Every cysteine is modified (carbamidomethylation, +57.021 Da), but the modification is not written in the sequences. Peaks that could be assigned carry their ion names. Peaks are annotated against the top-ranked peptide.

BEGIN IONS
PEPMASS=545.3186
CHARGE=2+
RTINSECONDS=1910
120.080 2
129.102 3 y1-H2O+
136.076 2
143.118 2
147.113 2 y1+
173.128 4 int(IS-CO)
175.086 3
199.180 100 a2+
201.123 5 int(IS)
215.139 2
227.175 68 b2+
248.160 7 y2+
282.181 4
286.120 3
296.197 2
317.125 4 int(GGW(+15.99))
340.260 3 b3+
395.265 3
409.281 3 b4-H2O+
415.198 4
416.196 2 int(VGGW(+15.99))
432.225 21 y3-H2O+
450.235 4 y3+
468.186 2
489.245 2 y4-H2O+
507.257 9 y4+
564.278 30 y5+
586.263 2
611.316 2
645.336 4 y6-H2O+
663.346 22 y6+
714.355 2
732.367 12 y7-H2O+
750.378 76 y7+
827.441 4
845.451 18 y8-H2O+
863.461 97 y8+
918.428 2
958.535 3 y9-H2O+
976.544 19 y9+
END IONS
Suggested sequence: ILISVGGW(+15.99)TK
Certainty: 90%
Other candidates: none
Chemical formula: C51H84N12O14
Mass error: -0.3 ppm
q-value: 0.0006
Organism: Flavobacterium johnsoniae
Neutral mass: 1088.623 Da
Order taken from the database: none

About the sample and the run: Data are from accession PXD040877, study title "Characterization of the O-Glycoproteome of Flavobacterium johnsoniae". The origin of the sample is Flavobacterium johnsoniae UW101. Sample conditions: strain: UW101; extract: SDS-PAGE gel bands, trypsin digest. Digestion protease: trypsin. Measurements were performed with Orbitrap Fusion Lumos as the instrument.